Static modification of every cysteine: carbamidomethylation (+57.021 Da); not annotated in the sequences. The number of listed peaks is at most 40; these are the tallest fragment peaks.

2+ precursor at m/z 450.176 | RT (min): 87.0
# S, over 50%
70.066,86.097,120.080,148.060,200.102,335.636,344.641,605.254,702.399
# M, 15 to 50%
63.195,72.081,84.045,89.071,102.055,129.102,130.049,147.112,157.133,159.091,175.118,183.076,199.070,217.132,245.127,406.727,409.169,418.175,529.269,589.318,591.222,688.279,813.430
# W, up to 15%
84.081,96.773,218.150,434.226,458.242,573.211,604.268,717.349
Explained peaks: 148.06 y1 +E, 245.13 b2 +FP, 605.25 b6, 130.05 y1-H2O, 591.22 y6-CH4SO, 688.28 y7-CH4SO, 217.13 a2, 418.18 prec-CH4SO(2+), 70.07 immonium P, 84.05 immonium E-H2O, 102.06 immonium E, 120.08 immonium F
First choice: FPSASDM(ox)E
Estimated confidence: uncertain
Measured neutral mass: 898.337 Da

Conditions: The sample: organism: Synechococcus; treatment: cyanophage infection. Cleaved with trypsin. MS/MS on Q Exactive, fragmentation by HCD.